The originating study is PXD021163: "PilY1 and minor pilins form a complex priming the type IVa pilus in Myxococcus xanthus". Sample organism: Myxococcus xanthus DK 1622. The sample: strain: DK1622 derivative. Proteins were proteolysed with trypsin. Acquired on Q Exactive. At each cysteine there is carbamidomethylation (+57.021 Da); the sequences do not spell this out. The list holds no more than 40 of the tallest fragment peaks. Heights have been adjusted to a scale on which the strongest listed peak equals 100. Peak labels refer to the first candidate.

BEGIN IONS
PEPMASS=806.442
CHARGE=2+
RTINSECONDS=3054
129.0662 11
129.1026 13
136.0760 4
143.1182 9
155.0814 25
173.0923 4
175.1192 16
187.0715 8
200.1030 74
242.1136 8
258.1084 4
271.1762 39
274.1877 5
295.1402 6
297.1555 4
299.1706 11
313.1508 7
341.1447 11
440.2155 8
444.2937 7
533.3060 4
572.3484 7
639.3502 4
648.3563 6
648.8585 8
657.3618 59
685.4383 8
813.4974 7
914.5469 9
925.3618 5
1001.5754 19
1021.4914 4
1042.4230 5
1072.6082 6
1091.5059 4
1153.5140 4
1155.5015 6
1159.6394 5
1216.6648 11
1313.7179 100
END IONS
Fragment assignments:
129.0662  b2
155.0814  int(PG)
175.1192  y1
200.1030  b3
242.1136  int(PGS)
271.1762  a4
274.1877  y2
299.1706  b4
313.1508  int(PGSA)
444.2937  y4
572.3484  y5
648.3563  y13-H2O²⁺
648.8585  y13-H2O²⁺ isotope
657.3618  y13²⁺
685.4383  y6
813.4974  y7
914.5469  y8
1001.5754  y9
1072.6082  y10
1159.6394  y11
1216.6648  y12
1313.7179  y13
Match: AGAVPGSASTQLQAVVR
Match confidence: near certain
Alternative assignments: none
Modified residues: none
Formula: C68H118N22O23
Matched intensity: 81%
Bonds covered: 14 of 16
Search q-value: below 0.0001
Organism: Myxococcus xanthus
Neutral mass: 1610.869 Da
Residues whose order the peaks leave open: A1-G2, A14-V15